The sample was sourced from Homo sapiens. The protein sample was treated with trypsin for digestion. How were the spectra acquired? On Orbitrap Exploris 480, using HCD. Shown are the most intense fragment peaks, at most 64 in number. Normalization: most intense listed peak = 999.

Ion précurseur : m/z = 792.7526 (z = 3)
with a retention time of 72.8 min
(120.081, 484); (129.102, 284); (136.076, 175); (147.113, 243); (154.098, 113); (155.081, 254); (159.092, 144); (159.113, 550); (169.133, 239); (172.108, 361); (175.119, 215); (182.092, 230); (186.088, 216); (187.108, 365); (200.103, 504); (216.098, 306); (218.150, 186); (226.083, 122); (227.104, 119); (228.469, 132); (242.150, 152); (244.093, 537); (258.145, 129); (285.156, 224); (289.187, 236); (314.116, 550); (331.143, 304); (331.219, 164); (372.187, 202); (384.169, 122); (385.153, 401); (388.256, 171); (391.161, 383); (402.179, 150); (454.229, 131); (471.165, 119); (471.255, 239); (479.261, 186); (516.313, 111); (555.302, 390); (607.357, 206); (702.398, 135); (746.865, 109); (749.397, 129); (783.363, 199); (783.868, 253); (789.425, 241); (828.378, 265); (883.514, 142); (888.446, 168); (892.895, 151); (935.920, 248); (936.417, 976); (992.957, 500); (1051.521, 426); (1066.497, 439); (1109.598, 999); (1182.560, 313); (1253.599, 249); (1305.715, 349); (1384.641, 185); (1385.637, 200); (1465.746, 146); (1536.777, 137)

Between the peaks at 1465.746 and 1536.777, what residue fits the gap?
That is a gap of 71.031, so it matches alanine (A) (residue mass 71.037).

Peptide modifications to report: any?
No modifications to list.

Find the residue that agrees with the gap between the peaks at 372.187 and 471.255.
The match is valine (V): gap 99.068, residue mass 99.068.

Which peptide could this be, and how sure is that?
SVANVIQQAGCPVPEYIKGFQK (very high)

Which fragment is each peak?
120.081 imm(F) | 129.102 y1-H2O | 136.076 imm(Y) | 147.113 y1 | 159.113 a2 | 187.108 b2 | 258.145 b3 | 285.156 VAN internal | 372.187 b4 | 454.229 b5-NH3 | 471.255 b5 | 479.261 y4 | 555.302 y9^2 | 607.357 y5 | 888.446 y16-NH3^2 | 1109.598 y9 | 1305.715 y11 | 1465.746 y13 | 1536.777 y14